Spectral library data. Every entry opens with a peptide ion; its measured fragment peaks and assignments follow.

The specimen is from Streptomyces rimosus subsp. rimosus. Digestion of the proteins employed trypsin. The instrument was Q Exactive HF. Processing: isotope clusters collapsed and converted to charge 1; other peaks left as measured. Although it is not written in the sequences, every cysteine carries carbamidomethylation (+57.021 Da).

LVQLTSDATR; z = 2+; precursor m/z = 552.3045
(84.045,16) "imm. Q-NH3"
(84.082,27)
(86.097,64) "imm. L/I"
(101.072,30) "imm. Q"
(102.056,5)
(104.054,11)
(110.072,52)
(112.088,5) "imm. R-NH3"
(120.081,15)
(129.103,100)
(136.076,20)
(141.103,6)
(143.119,5)
(145.098,7)
(147.114,7)
(159.076,5)
(169.098,9)
(169.134,4)
(171.113,4)
(173.093,7)
(175.091,7)
(175.120,37) "y(1)"
(180.077,8)
(185.092,5)
(185.166,42) "a(2)"
(186.124,13)
(197.129,9)
(201.124,5)
(208.073,8)
(213.160,16) "b(2)"
(214.155,9)
(225.099,10)
(228.135,9)
(229.119,5)
(237.135,6)
(238.119,8)
(249.124,5)
(256.130,24)
(272.174,7)
(293.162,11)
(304.163,15)
(321.157,12)
(341.219,20) "b(3)"
(347.205,14) "y(3)"
(369.213,7)
(460.289,5)
(462.232,7) "y(4)"
(535.259,5)
(549.264,13) "y(5)"
(589.335,8)
(650.312,40) "y(6)"
(704.355,7)
(715.410,5)
(763.397,30) "y(7)"
(803.428,5)
(805.422,5)
(855.428,5)
(873.444,23) "y(8)-H2O"
(874.434,14) "y(8)-NH3"
(891.456,33) "y(8)"
(901.477,11)
(971.519,55)
(1099.613,4)
(1102.595,46)
Confidence: confident

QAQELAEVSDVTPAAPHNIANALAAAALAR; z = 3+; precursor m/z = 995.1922
(235.120,5) "internal PH"
(240.135,4) "internal PAA"
(241.082,4)
(258.109,9) "internal QE"
(311.135,15) "b(3)-NH3"
(328.162,7) "b(3)"
(329.145,4) "internal AQE"
(371.193,6) "internal QEL"
(403.184,3) "internal SDVT"
(416.215,18)
(425.203,3)
(439.195,5) "b(4)-H2O"
(440.178,20) "b(4)-NH3"
(442.234,3) "internal AQEL"
(457.204,7) "b(4)"
(529.300,6)
(553.263,16) "b(5)-NH3"
(570.291,3) "b(5)"
(571.277,3)
(572.350,3) "y(6)"
(624.300,12) "b(6)-NH3"
(643.397,5) "y(7)"
(688.894,5) "y(14) 2+"
(693.433,4)
(741.374,3)
(753.344,5) "b(7)-NH3"
(756.477,4) "y(8)"
(770.370,6) "b(7)"
(852.410,3) "b(8)-NH3"
(941.569,6)
(1012.593,20) "y(11)"
(1014.565,5) "y(21) 2+"
(1024.434,3)
(1039.481,4)
(1108.632,20)
(1125.678,9) "y(12)"
(1152.558,6) "b(11)-H2O"
(1172.124,10) "y(24) 2+"
(1172.644,8)
(1239.721,14) "y(13)"
(1324.715,8)
(1357.585,6)
(1376.771,5) "y(14)"
(1471.787,4)
(1473.831,100) "y(15)"
(1486.626,4)
(1492.724,4) "b(15)-H2O"
(1516.688,4)
(1544.871,16) "y(16)"
(1712.957,95) "y(18)"
(1720.799,5)
(1814.009,27) "y(19)"
(1833.876,3)
(1913.076,10) "y(20)"
(1988.984,23)
(2029.099,7)
(2115.133,38) "y(22)"
(2214.209,17) "y(23)"
(2397.260,4) "y(25)-NH3"
(2414.281,33) "y(25)"
(2527.373,11) "y(26)"
(2656.403,6) "y(27)"
(2947.507,4)
(2965.561,13)
Confidence: confident

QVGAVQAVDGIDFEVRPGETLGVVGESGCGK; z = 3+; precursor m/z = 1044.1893
(228.135,15) "b(2)"
(232.141,5)
(268.130,5) "b(3)-NH3"
(272.172,13)
(285.156,4) "b(3)"
(299.172,5) "internal AVQ"
(311.172,9)
(338.184,5) "b(4)-H2O"
(339.166,21) "b(4)-NH3"
(356.193,14) "b(4)"
(364.166,3) "y(3)"
(410.242,9)
(421.189,3) "y(4)"
(437.253,4) "b(5)-H2O"
(438.236,11) "b(5)-NH3"
(455.261,5) "b(5)"
(508.220,12) "y(5)"
(532.251,4)
(566.295,5) "b(6)-NH3"
(637.339,7) "b(7)-NH3"
(694.283,21) "y(7)"
(793.354,11) "y(8)"
(851.439,6) "y(17) 2+"
(851.928,3)
(929.460,5)
(949.445,8) "y(10)"
(982.441,3)
(1013.439,6)
(1026.523,4)
(1036.056,7)
(1036.495,8)
(1039.508,5)
(1047.008,4) "y(20) 2+"
(1053.611,13)
(1161.520,8)
(1230.605,3) "y(24)-NH3 2+"
(1274.633,14) "y(25) 2+"
(1282.643,7) "b(13)-H2O"
(1283.623,4) "b(13)-NH3"
(1331.632,5) "y(14)-H2O"
(1338.663,6) "y(26) 2+"
(1421.712,9)
(1446.688,4) "y(15)"
(1447.708,6)
(1585.772,3) "y(16)-NH3"
(1602.782,6)
(1602.798,5) "y(16)"
(1610.845,3)
(1887.927,100)
(1977.975,24) "y(19)"
(2007.868,4)
(2052.974,7)
(2069.081,8)
(2095.014,6)
(2263.108,51) "y(22)"
(2360.127,4) "y(23)-H2O"
(2378.133,51) "y(23)"
(2477.213,23) "y(24)"
(2548.232,42) "y(25)"
(2658.281,30) "y(26)-H2O"
(2676.290,21) "y(26)"
(2775.365,19) "y(27)"
(2903.426,38) "y(29)"
(3112.540,65)
Confidence: confident

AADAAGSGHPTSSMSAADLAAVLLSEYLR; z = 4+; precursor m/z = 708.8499
(201.124,6) "internal LS"
(217.082,7) "internal SE"
(244.093,8)
(258.109,48) "b(3)"
(274.188,31)
(288.204,6) "y(2)"
(301.153,7) "a(4)"
(329.147,19) "b(4)"
(330.168,8) "internal LSE"
(345.141,13) "internal SAAD"
(372.190,6) "a(5)"
(400.183,15) "b(5)"
(451.268,18) "y(3)"
(502.301,7)
(504.280,6)
(575.286,7)
(580.311,27) "y(4)"
(631.344,16)
(650.293,6)
(667.343,98) "y(5)"
(690.344,14)
(691.288,10)
(738.316,6) "b(9)"
(746.370,51)
(757.351,6)
(780.428,100) "y(6)"
(821.422,6)
(837.413,25)
(845.439,31)
(893.511,89) "y(7)"
(908.449,17)
(922.469,12)
(958.525,6)
(982.407,10)
(992.583,39) "y(8)"
(995.482,34)
(1000.417,8)
(1034.529,8)
(1045.590,7)
(1063.618,43) "y(9)"
(1071.449,10)
(1108.577,7)
(1134.653,23) "y(10)"
(1142.490,7)
(1168.472,8)
(1186.482,37)
(1237.609,10)
(1241.524,11) "b(14)"
(1257.516,36)
(1310.542,18) "b(15)-H2O"
(1328.555,33) "b(15)"
(1352.589,8)
(1370.601,21)
(1399.588,13) "b(16)"
(1441.635,14)
(1443.588,20)
(1470.633,9) "b(17)"
(1514.632,7)
(1556.665,7)
(1567.644,14) "b(18)-H2O"
(1585.657,61) "b(18)"
(1627.703,12)
(1698.739,17) "b(19)"
(1769.786,14) "b(20)"
Confidence: confident